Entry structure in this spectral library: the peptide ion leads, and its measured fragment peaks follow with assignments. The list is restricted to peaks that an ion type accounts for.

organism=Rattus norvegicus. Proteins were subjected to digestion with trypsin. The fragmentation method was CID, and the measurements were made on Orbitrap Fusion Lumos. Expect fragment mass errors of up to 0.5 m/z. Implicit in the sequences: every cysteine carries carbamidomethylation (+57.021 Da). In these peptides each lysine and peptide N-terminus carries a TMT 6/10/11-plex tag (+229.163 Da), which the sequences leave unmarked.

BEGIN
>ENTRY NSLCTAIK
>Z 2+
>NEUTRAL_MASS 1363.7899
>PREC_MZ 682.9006
# ProductMz	I(rel)	assignment
344.2	0.17	b1
376.3	0.46	y1
403.2	0.08	a2
431.2	0.27	b2
489.3	0.24	y2
516.3	0.07	a3
526.3	0.06	b3-H2O
544.3	0.25	b3
560.4	0.22	y3
674.2	1.00	p-H2O^2
676.5	0.06	a4
704.3	0.16	b4
804.5	0.08	y5-NH3
805.4	0.13	b5
821.5	0.57	y5
858.4	0.05	b6-H2O
876.5	0.36	b6
934.5	0.17	y6
989.6	0.42	b7
1021.6	0.25	y7
END
Estimated probability: 99%